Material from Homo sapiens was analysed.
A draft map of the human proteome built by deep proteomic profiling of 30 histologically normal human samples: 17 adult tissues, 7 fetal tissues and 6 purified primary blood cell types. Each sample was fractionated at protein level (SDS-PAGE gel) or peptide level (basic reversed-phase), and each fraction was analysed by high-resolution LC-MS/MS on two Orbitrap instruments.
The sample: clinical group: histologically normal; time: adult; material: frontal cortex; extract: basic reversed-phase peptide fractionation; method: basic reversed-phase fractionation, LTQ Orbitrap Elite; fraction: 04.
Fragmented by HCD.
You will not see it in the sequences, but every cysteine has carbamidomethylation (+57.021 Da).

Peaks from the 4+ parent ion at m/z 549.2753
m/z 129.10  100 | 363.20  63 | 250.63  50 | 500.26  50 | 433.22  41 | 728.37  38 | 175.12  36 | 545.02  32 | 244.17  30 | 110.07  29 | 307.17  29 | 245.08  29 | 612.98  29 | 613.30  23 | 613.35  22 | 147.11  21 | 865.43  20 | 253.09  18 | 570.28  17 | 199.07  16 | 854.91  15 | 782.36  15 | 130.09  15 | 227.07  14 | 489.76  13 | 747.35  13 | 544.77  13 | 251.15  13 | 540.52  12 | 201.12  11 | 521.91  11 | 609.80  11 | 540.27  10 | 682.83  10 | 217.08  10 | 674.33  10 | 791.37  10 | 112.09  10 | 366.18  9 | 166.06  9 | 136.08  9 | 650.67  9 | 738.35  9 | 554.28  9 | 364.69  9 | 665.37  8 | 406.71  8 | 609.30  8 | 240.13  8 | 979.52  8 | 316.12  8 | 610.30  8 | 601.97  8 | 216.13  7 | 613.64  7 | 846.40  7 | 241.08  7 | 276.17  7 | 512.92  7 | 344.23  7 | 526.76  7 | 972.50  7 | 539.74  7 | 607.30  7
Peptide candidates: {"EDIKSKEEQELHDIHSTR": "99%"}
Mods: none; Formula: C91H148N28O35; Calculated mass: 2193.0662 Da; Precursor mass error: +2.7 ppm; Protein: Neuronal membrane glycoprotein M6-a (GPM6A, P51674); Taxon: Homo sapiens
Peak labels: 363.20: y3; 250.63: y4++; 500.26: y4; 433.22: y7++; 728.37: y6; 175.12: y1; 545.02: precursor-NH3++++; 110.07: immonium H; 307.17: y5++; 245.08: b2; 612.98: y15+++; 865.43: y7; 253.09: internal HD; 570.28: y14+++; 854.91: y14++; 782.36: b13-H2O++; 227.07: b2-H2O; 489.76: y8++; 747.35: y12++; 544.77: precursor-H2O++++; 251.15: internal LH; 609.80: y10-H2O++ M+1; 682.83: y11++; 217.08: a2; 791.37: b13++; 112.09: immonium R-NH3; 366.18: internal LHD; 650.67: y16+++; 738.35: y12-H2O++; 554.28: y9++; 364.69: y6++; 406.71: b7-H2O++; 609.30: y10-H2O++; 216.13: internal KS; 846.40: y14-NH3++; 276.17: y2; 344.23: internal KSK